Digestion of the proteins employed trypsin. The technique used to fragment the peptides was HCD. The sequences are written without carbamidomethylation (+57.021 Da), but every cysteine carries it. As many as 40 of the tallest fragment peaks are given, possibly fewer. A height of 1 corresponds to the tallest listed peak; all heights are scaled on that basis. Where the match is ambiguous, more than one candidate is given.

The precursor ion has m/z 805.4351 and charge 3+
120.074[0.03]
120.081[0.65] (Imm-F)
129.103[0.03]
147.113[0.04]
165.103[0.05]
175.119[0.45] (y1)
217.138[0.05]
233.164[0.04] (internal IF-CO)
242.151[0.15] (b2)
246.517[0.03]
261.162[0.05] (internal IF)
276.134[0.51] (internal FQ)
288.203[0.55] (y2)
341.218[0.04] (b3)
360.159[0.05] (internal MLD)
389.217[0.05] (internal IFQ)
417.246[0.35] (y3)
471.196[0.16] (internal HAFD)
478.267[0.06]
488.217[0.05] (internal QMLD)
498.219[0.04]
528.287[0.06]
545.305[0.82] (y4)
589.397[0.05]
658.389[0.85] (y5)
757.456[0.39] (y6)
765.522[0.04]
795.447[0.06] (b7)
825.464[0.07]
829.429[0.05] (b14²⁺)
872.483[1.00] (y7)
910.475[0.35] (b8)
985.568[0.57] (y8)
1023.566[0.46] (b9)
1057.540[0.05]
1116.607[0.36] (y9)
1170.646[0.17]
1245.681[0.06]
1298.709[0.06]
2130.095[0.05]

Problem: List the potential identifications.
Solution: IQVVHAFDIFQMLDVLQELR - 99%

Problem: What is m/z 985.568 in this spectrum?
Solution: The signal at m/z 985.568 corresponds to y8, namely the last 8 residues (LDVLQELR), charge 1+.

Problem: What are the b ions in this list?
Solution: b2, b3, b7, b8, b9 and b14.

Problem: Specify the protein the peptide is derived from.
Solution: DNA repair protein RAD51 homolog 4 (RAD51D, O75771), residues 167 to 186.